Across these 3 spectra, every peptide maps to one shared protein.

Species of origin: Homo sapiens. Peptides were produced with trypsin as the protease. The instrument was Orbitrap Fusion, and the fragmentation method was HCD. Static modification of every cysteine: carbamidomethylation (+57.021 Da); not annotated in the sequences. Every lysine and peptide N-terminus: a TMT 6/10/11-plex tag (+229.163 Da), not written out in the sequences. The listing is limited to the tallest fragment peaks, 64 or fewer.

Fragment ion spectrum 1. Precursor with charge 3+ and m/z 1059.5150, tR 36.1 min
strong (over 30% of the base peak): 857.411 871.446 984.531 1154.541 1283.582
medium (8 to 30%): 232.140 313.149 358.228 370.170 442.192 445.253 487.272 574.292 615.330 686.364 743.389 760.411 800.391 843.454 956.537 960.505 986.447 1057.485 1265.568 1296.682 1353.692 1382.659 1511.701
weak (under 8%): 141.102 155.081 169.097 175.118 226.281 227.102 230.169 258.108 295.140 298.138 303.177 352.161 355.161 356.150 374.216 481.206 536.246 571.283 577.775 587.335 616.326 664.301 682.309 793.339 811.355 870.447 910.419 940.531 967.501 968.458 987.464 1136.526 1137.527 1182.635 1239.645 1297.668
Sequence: QEQAGQLPTGGGPSQEVEPAEGPEEAAAGR
Confidence: 0.99
Lower-ranked matches: none in contention
Peaks accounted for: 141.102 int. PA-CO; 155.081 int. GP; 169.097 int. PA; 175.118 y1; 227.102 int. EP; 230.169 tag ion; 232.140 y2; 258.108 int. EQ; 295.140 int. PSQ-H2O; 298.138 int. EPA; 303.177 y3; 313.149 int. PSQ; 355.161 int. PAEG; 358.228 b1; 370.170 int. GPSQ; 374.216 y4; 442.192 int. PSQE; 445.253 y5; 487.272 b2; 574.292 y6; 577.775 y12^2; 587.335 a3; 615.330 b3; 686.364 b4; 743.389 b5; 800.391 y8; 843.454 a6; 857.411 y9; 871.446 b6; 956.537 a7; 967.501 b7-NH3; 984.531 b7; 986.447 y10; 1057.485 y11; 1136.526 y12-H2O; 1137.527 y12-NH3; 1154.541 y12; 1182.635 b9; 1239.645 b10; 1265.568 y13-H2O; 1283.582 y13; 1296.682 b11; 1353.692 b12; 1382.659 y14; 1511.701 y15

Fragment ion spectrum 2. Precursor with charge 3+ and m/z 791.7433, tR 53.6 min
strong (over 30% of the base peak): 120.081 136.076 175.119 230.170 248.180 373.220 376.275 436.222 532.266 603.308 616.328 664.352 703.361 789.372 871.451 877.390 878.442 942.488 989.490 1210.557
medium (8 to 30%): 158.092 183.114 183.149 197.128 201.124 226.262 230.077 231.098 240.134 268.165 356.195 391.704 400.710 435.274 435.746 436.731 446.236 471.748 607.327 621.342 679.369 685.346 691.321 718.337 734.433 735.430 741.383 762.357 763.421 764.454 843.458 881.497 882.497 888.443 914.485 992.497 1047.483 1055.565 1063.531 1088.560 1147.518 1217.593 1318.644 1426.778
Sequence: WAESPAALTEVTVADTEPTR
Confidence: 0.99
Lower-ranked matches: none in contention
Peaks accounted for: 158.092 y1-NH3; 175.119 y1; 230.170 tag ion; 240.134 int. PAA; 356.195 y3-NH3; 373.220 y3; 603.308 y5; 616.328 b3; 685.346 b4-H2O; 703.361 b4; 718.337 y6; 789.372 y7; 843.458 a6; 871.451 b6; 888.443 y8; 942.488 b7; 989.490 y9; 1055.565 b8; 1088.560 y10; 1217.593 y11; 1318.644 y12

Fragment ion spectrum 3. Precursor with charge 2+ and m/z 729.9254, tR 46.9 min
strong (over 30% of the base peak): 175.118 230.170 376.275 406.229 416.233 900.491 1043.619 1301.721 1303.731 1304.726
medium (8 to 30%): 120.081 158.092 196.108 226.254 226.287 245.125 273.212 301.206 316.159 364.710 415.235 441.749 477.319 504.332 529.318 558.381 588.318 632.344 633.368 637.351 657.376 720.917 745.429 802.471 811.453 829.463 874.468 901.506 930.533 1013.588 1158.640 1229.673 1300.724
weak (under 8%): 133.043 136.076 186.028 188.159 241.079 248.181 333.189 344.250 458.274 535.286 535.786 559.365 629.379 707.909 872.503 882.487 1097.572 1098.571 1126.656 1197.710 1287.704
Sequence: ADLQATALLASR
Confidence: 0.99
Lower-ranked matches: none in contention
Peaks accounted for: 158.092 y1-NH3; 175.118 y1; 230.170 tag ion; 245.125 y2-NH3; 273.212 a1; 301.206 b1; 316.159 y3-NH3; 333.189 y3; 416.233 b2; 529.318 b3; 559.365 y5; 629.379 a4; 657.376 b4; 720.917 parent-H2O^2; 802.471 y8; 811.453 b6-H2O; 829.463 b6; 872.503 a7; 882.487 b7-H2O; 900.491 b7; 930.533 y9; 1013.588 b8; 1043.619 y10; 1126.656 b9; 1158.640 y11; 1197.710 b10

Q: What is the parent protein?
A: Piezo-type mechanosensitive ion channel component 1 (PIEZO1, Q92508).